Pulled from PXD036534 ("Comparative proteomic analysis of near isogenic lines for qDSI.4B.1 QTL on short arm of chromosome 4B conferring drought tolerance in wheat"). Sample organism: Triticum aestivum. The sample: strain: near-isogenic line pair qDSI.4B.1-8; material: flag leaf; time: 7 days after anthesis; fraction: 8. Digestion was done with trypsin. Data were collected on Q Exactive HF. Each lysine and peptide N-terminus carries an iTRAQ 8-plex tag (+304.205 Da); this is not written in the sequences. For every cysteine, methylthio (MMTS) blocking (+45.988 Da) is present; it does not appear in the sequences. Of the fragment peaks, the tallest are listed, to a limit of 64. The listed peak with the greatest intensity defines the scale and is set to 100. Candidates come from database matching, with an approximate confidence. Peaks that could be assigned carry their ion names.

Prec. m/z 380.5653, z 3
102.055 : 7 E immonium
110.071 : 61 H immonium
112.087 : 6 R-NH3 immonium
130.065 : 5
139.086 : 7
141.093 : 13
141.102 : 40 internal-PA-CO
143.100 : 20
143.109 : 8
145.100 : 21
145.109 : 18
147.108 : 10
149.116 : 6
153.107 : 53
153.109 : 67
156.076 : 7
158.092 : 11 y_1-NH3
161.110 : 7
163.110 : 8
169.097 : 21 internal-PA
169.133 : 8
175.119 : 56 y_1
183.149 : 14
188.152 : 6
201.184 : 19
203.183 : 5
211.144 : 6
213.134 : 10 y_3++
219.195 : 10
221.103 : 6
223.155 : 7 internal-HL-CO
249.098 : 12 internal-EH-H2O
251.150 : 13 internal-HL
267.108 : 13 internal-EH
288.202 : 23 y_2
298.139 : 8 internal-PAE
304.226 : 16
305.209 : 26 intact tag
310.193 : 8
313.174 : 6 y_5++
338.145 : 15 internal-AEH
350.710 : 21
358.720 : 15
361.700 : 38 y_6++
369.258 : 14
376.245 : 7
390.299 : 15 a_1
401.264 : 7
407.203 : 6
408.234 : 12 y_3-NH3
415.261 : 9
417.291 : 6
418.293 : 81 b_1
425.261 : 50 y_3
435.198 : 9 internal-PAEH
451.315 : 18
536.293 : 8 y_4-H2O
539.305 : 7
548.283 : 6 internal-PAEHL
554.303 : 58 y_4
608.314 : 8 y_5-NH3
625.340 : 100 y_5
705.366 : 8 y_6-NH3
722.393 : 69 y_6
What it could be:
1. IPAEHLR [possible]
2. LPAEHLR [possible]
The I/L forms fit the peaks equally well.
Measured neutral mass: 1138.674 Da